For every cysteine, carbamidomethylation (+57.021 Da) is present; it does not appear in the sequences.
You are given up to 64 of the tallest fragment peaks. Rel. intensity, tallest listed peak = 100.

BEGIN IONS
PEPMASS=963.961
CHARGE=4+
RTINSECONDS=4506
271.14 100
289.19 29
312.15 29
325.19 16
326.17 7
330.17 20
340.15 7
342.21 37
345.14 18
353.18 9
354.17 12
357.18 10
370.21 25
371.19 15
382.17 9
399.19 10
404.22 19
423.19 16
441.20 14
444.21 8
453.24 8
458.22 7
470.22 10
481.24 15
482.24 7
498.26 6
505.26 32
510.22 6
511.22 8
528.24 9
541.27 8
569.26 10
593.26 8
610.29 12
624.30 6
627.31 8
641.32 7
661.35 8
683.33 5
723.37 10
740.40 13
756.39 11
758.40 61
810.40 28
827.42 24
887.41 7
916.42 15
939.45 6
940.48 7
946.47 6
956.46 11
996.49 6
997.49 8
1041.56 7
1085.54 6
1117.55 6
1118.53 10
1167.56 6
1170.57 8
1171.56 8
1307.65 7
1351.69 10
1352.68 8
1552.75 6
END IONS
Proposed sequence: VGNVQELSELSEQVLETLHDAM(diox)HETLCPGVTDAAK
Reliability: speculative, 30%
Observed mass: 3851.815 Da
Labelled peaks: 289.19 (y3) | 404.22 (y4) | 505.26 (y5) | 661.35 (y7) | 758.40 (y8) | 271.14 (b3) | 370.21 (b4) | 498.26 (b5) | 627.31 (b6) | 740.40 (b7) | 827.42 (b8) | 371.19 (y8-NH3^2+) | 353.18 (b4-NH3) | 481.24 (b5-NH3) | 610.29 (b6-NH3) | 723.37 (b7-NH3) | 810.40 (b8-NH3) | 939.45 (b9-NH3) | 342.21 (a4) | 312.15 (int ELS-H2O) | 330.17 (int ELS) | 345.14 (int SEQ) | 357.18 (int VQE) | 444.21 (int SEQV) | 458.22 (int QELS)

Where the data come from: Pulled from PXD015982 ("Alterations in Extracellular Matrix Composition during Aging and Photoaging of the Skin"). The biological material was derived from Homo sapiens. Conditions of this sample: material: skin, inner arm (sun-protected); extract: cellular fraction (NaCl/CHAPS). The proteins had been digested by trypsin. Instrument: LTQ Orbitrap Velos.